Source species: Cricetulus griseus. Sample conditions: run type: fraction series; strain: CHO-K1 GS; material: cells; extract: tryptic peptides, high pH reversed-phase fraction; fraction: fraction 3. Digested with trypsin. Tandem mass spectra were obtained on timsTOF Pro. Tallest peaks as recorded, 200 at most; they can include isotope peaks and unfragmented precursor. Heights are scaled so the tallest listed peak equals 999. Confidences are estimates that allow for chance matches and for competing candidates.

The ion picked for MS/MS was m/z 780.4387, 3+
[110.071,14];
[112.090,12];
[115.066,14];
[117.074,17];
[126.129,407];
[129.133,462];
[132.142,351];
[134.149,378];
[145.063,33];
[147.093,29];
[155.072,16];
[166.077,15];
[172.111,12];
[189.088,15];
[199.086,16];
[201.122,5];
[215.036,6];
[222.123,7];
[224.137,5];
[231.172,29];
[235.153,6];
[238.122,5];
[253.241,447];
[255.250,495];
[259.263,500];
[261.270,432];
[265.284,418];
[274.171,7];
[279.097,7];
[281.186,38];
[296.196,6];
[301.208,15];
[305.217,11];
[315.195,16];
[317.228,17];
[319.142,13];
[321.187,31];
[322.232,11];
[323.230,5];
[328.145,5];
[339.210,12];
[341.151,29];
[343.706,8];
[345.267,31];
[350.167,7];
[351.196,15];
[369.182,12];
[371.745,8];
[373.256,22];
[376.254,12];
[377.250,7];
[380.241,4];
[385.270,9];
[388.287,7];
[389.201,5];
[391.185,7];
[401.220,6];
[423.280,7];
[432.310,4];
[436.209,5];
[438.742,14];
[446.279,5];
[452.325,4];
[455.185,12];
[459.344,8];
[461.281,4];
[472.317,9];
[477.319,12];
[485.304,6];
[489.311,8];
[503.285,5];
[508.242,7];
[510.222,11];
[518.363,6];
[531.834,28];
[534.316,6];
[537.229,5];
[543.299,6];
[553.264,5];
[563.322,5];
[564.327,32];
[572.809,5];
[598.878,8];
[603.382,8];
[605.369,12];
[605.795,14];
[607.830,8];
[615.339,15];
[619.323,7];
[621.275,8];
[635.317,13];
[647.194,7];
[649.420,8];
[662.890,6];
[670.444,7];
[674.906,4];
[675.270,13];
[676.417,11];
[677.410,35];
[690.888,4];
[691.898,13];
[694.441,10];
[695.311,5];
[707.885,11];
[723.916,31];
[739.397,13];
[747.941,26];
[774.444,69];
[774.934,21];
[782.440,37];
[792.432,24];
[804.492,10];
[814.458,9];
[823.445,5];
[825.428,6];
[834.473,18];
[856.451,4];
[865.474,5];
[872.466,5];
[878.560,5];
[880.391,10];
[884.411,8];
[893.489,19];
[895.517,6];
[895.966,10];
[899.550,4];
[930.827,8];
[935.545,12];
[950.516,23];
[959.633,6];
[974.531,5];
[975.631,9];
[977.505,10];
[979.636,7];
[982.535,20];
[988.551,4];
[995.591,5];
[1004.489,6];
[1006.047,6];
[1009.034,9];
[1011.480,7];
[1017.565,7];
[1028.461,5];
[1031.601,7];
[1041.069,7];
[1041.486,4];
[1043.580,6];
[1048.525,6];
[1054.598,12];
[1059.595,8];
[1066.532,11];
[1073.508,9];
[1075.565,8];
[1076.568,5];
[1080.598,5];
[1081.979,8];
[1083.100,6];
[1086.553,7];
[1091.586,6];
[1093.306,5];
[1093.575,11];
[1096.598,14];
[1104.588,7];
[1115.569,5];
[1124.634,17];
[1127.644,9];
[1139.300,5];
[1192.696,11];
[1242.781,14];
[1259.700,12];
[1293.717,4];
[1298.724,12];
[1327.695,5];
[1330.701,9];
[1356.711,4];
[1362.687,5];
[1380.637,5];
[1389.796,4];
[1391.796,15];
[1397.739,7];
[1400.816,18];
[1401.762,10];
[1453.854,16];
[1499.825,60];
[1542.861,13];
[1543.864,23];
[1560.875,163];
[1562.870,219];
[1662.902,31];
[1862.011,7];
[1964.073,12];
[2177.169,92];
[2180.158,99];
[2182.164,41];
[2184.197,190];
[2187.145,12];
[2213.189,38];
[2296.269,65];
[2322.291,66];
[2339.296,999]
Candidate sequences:
- [+304.2071]-ATSIDTGPTESPASLK[+304.2071]R - 90%
PTMs: a TMTpro tag on the N-terminus and a TMTpro tag on K16
Calculated mass: 2338.2989 Da
Precursor mass error: -2.0 ppm
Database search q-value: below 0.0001
Matched peaks: precursor at 2339.296, reporter at 129.133, reporter at 126.129, reporter at 134.149, reporter at 132.142, y(12)^2+ at 774.444, b(4) at 677.410, b(3) at 564.327, y(13) at 1662.902, y(11)^2+ at 723.916, y(7)^2+ at 531.834, b(5) at 792.432, b(7) at 950.516, y(16)^2+ at 982.535, b(6) at 893.489, y(16) at 1964.073, b(1) at 376.254, intact tag at 305.217, y(6) at 975.631, a(4) at 649.420, b(16)^2+ at 1083.100, y(13)-NH3^2+ at 823.445, y(5) at 878.560, y(10) at 1389.796